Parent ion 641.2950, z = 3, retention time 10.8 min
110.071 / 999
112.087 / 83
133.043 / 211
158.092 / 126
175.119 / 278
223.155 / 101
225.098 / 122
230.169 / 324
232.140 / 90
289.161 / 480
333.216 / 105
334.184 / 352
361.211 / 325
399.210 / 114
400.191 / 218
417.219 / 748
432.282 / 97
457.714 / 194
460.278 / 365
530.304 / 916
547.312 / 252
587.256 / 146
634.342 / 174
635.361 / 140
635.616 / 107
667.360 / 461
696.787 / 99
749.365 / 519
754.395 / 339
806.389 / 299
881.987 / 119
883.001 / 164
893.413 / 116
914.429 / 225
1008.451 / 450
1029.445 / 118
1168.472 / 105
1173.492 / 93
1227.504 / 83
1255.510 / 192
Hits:
1) (tmt)-MVSSDGSDC(cam)SHLQGGR	0.99
Chemical formula: C72[13C]4H125N24[15N]O29S2; From protein: Fibrinogen alpha chain (FGA, P14448); Location: 333-348; Protein's organism: Gallus gallus; Precursor neutral mass: 1920.863 Da; Order not shown by the fragments: none
Matched peaks:
immonium H 110.071
y5 530.304
y4 417.219
b5 749.365
y3 289.161
y6 667.360
b8 1008.451
b2 460.278
y6(2+) 334.184
y7 754.395
b1 361.211
whole tag 230.169
b6 806.389
y1 175.119
b3 547.312
y8 914.429
y4-NH3 400.191
immonium C(cam) 133.043
y8(2+) 457.714
b10 1255.510
b4 634.342
y11(2+) 587.256
y1-NH3 158.092
SH internal 225.098
y9 1029.445
b7 893.413
y4-H2O 399.210
parent-NH3(3+) 635.616
b9 1168.472
a1 333.216
b11(2+) 696.787
a2 432.282
y11 1173.492
y2 232.140
immonium R-NH3 112.087

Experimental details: Organism: Gallus gallus. Recorded for this sample: strain: specific-pathogen-free chicken; material: bursa of Fabricius; fraction: 5. Digestion enzyme: trypsin. Spectra were recorded on Q Exactive Plus using HCD fragmentation.